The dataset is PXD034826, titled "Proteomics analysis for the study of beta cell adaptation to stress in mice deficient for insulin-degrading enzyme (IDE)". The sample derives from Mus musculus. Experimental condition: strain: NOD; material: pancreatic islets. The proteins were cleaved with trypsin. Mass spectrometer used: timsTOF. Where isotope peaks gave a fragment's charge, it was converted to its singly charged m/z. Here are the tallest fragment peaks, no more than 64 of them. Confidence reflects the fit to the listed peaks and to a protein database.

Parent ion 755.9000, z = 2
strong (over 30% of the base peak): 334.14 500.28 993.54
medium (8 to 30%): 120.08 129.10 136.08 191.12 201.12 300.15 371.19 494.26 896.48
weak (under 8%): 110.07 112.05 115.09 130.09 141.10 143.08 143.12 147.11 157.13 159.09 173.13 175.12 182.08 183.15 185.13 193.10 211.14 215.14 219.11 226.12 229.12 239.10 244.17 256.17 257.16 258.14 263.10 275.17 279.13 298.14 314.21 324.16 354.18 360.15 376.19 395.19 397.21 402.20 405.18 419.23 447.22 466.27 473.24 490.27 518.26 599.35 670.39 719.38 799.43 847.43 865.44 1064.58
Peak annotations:
* 147.11 = y1 +K
* 275.17 = y2 +Q
* 500.28 = y4 +PQ
* 599.35 = y5 +V
* 670.39 = y6 +A
* 799.43 = y7 +E
* 896.48 = y8 +P
* 993.54 = y9 +P
* 1064.58 = y10 +A
* 219.11 = b2 +AF
* 334.14 = b3 +D
* 447.22 = b4 +L
* 518.26 = b5 +A
* 129.10 = y1-H2O
* 130.09 = y1-NH3
* 257.16 = y2-H2O
* 258.14 = y2-NH3
* 191.12 = a2
* 419.23 = a4
* 490.27 = a5
* 157.13 = internal LA-CO
* 185.13 = internal LA
* 201.12 = internal DL-CO
* 226.12 = internal PQ
* 229.12 = internal DL
* 263.10 = internal FD
* 298.14 = internal PEA
* 300.15 = internal DLA
* 324.16 = internal PPE
* 354.18 = internal PQQ
* 376.19 = internal FDL
* 395.19 = internal APPE
* 397.21 = internal DLAP
* 494.26 = internal PPEAV
* 120.08 = imm F
Putative peptide: AFDLAPPEAVPQQK
Assignment confidence: 0.99
Not ruled out: none in contention
Monoisotopic mass: 1509.7827 Da
Mass error: +1.8 ppm
Bonds covered: 11 of 13
Protein: Phosphopentomutase (Pgm2, Q7TSV4)
Location: 277-290
Measured neutral mass: 1509.785 Da
Residues the ladder does not order: A1-F2, P11-Q12